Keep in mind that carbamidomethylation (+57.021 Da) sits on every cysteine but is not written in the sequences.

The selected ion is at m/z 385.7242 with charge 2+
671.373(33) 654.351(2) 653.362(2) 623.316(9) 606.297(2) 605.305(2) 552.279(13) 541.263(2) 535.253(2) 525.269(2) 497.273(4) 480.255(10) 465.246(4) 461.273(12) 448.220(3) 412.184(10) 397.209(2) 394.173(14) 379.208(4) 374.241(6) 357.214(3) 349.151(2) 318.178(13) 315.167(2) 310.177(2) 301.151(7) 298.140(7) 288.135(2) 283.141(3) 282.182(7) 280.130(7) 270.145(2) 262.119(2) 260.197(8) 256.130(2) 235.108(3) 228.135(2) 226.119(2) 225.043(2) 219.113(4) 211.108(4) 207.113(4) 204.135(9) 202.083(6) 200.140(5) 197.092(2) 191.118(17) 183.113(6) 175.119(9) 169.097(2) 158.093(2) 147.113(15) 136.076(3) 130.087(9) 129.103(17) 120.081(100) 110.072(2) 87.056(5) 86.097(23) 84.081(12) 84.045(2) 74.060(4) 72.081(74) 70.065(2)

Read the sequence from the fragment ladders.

Neutral mass 769.434 Da (precursor m/z 385.7242, 2+).

y series from the C-terminal end, starting value H2O + H+ (19.018):
y1 147.113: +128.095 = K
y2 260.197: +113.084 = L/I
y3 374.241: +114.044 = N
y4 461.273: +87.032 = S
From the last y ion up to MH+: 309.17 = a gap that this step does not resolve

Reading from the N-terminal end, the b series starts at a proton (1.007):
b(n) 197.092: +196.085 = a gap that this step does not resolve
b(n) 310.177: +113.085 = L/I
b(n) 397.209: +87.032 = S
Delta (MH+ - H2O - last b): 355.22 = a gap that this step does not resolve

Sequence with mass gaps: [196.085 Da]LSNLK. L = Leu or Ile.

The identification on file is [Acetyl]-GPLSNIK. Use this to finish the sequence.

[Acetyl]-GP weighs 196.085, for the gap of 196.085.
Calculated mass 769.433 Da; observed 769.434 Da.

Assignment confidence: 0.99
Assignments: 147.113: y1 | 260.197: y2 | 374.241: y3 | 461.273: y4 | 197.092: b2 | 310.177: b3 | 397.209: b4 | 129.103: y1-H2O | 130.087: y1-NH3 | 357.214: y3-NH3 | 169.097: a2 | 282.182: a3 | 70.065: imm P | 84.081: imm K-NH3 | 86.097: imm L/I | 87.056: imm N